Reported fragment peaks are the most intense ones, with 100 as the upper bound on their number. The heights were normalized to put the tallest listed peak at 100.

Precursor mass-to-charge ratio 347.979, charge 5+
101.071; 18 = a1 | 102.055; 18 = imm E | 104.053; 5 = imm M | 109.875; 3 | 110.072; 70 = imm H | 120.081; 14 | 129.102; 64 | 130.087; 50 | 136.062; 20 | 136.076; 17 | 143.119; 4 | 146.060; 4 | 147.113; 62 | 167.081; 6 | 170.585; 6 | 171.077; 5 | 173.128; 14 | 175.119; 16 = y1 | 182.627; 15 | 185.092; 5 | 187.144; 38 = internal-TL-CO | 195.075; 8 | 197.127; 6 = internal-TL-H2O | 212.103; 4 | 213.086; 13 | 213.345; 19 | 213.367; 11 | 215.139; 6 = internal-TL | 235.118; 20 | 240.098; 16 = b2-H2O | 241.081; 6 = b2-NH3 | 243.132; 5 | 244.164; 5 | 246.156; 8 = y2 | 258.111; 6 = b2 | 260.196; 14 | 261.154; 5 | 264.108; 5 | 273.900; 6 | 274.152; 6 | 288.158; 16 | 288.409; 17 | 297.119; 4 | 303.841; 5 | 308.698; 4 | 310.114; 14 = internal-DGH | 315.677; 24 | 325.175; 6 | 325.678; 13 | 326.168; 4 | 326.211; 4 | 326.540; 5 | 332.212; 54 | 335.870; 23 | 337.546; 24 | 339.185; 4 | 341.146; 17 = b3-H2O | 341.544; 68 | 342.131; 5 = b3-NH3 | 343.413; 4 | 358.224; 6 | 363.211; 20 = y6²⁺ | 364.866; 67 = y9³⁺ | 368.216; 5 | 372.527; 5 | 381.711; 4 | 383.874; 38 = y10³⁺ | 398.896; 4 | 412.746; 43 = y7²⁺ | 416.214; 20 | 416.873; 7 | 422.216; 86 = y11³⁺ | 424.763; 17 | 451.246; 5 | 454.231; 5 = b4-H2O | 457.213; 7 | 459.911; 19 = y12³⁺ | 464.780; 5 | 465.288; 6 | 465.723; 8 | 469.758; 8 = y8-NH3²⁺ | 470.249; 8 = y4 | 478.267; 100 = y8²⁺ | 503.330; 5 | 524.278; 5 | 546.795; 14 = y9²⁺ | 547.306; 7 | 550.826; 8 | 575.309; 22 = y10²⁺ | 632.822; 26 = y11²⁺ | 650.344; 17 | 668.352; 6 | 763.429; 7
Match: QETLDGHMVVRSHAR (confidence 0.99)
Chemical formula: C71H118N26O23S
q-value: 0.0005
Protein's organism: Mus musculus
Order not shown by the fragments: Q1-E2, V10-R11, S12-H13

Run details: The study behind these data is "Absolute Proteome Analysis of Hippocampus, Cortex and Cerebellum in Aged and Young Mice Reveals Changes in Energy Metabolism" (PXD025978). The sample was prepared from Mus musculus. Enzyme: trypsin. Acquired on Q Exactive HF with HCD.